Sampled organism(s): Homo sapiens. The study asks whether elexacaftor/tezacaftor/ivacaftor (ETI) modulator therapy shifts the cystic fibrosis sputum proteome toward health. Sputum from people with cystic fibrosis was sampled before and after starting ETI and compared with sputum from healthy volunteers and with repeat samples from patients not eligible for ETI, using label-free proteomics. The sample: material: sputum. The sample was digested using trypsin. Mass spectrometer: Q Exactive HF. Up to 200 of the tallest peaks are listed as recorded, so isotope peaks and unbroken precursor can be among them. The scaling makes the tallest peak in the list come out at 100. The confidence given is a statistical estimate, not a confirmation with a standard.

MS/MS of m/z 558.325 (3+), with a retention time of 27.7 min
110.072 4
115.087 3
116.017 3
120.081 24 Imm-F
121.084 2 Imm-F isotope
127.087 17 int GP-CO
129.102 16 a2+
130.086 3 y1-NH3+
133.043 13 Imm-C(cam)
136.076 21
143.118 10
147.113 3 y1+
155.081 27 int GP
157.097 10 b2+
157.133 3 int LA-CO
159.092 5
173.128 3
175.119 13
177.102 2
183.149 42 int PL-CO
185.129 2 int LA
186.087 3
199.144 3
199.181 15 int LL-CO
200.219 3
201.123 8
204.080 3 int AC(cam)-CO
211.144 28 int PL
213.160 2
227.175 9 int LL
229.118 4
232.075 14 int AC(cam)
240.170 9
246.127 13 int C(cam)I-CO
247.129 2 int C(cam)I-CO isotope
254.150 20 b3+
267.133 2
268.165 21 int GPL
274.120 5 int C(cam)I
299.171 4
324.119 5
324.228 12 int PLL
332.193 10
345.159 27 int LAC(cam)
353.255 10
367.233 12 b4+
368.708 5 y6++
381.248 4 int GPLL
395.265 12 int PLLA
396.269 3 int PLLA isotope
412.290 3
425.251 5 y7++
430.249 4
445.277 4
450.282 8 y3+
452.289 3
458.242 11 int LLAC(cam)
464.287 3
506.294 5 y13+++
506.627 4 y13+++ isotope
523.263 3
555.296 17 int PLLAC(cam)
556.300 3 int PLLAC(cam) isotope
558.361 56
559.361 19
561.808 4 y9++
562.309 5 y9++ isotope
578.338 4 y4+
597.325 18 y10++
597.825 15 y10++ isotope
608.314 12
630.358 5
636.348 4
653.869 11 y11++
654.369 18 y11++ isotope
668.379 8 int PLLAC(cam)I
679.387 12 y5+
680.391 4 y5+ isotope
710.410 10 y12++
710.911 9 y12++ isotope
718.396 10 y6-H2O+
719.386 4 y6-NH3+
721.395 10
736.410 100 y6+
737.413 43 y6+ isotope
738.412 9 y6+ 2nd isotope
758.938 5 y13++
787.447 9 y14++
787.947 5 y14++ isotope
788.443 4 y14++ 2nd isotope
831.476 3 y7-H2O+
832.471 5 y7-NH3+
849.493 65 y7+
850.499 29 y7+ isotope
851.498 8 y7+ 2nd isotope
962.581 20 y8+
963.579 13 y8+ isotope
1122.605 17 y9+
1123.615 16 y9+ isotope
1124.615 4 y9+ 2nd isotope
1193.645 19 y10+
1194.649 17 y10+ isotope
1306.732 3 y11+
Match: VGPLLAC(cam)IIGTQFRK
Assignment confidence: 99%
PTMs: carbamidomethylation on C7
Calculated monoisotopic mass: 1671.9494 Da
Explained intensity: 79%
Protein: Myeloperoxidase (MPO, P05164)
Organism: Homo sapiens